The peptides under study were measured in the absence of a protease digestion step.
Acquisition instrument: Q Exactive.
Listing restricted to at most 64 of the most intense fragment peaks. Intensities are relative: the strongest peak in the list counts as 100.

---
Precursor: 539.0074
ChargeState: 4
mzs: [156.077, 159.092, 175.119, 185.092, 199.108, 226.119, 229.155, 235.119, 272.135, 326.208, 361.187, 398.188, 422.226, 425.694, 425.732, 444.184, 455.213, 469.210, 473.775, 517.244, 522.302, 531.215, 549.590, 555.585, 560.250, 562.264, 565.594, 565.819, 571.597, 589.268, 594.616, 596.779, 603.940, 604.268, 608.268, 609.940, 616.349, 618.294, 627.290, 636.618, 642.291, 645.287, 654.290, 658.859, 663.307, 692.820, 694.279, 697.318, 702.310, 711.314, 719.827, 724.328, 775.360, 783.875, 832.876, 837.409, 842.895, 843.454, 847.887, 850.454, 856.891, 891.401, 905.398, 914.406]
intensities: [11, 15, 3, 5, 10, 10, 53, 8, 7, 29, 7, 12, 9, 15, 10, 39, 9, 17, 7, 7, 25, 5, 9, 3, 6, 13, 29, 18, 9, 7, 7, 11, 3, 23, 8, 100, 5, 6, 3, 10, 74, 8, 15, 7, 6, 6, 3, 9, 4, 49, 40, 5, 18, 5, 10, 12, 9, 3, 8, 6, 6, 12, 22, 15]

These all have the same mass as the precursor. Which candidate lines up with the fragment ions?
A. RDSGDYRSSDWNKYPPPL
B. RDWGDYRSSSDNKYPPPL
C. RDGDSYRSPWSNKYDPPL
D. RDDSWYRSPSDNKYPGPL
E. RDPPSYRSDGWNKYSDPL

C (RDGDSYRSPWSNKYDPPL). Matching b and y ions: 10 for A, 6 for B, 17 for C, 3 for D and 4 for E.

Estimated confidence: 99%
Fragment assignments: 156.077 -> b3-H2O++ | 159.092 -> W immonium | 185.092 -> internal SP | 229.155 -> y2 | 272.135 -> b2 | 326.208 -> y3 | 425.694 -> b7++ | 444.184 -> b4 | 469.210 -> b8++ | 517.244 -> b13+++ | 531.215 -> b5 | 571.597 -> b14+++ | 609.940 -> b15+++ | 642.291 -> b16+++ | 645.287 -> b11-H2O++ | 654.290 -> b11++ | 694.279 -> b6 | 702.310 -> b12-H2O++ | 711.314 -> b12++ | 775.360 -> b13++ | 847.887 -> b14-H2O++ | 856.891 -> b14++ | 905.398 -> b15-H2O++ | 914.406 -> b15++